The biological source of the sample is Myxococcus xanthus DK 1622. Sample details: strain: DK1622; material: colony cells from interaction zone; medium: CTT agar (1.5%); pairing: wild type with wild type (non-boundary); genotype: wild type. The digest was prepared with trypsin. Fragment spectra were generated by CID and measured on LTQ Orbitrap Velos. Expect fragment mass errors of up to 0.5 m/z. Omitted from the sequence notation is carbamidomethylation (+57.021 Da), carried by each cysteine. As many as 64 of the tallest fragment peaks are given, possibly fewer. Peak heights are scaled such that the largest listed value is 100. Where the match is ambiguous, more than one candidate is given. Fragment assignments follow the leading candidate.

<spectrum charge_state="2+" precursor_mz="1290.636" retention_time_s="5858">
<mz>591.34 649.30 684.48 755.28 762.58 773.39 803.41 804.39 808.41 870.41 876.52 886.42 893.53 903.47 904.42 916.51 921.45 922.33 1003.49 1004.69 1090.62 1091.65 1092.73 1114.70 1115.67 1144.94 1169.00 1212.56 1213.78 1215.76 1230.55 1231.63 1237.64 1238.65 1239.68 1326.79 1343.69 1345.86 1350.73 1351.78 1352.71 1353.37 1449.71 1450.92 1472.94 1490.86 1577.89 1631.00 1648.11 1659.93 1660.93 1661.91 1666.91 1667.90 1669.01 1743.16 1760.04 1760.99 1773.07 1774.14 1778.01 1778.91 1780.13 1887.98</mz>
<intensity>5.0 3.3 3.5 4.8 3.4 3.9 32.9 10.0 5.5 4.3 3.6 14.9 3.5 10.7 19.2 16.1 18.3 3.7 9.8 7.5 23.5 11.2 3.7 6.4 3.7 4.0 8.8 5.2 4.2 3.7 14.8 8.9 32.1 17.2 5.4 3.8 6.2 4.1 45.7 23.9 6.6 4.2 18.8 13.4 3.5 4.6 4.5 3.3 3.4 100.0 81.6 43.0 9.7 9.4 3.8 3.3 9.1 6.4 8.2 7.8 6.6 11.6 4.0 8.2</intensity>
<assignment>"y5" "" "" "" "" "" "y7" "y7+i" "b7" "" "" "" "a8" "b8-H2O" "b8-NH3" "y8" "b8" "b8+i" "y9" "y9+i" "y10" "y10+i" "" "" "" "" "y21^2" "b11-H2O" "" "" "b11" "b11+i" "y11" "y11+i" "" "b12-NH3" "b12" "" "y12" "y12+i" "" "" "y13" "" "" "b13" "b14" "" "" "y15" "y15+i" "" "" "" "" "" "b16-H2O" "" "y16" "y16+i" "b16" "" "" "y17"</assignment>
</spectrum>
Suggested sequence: NEYGTQDIPIVLFSSLPDDELSK [secure, 99%]
Mods: none
Molecular formula: C115H178N26O41
Cleavages seen: 12 of 22
Protein's organism: Myxococcus xanthus
Residues the ladder does not order: N1-E2, Y3-Q6, P9-I10, P17-D18, D19-K23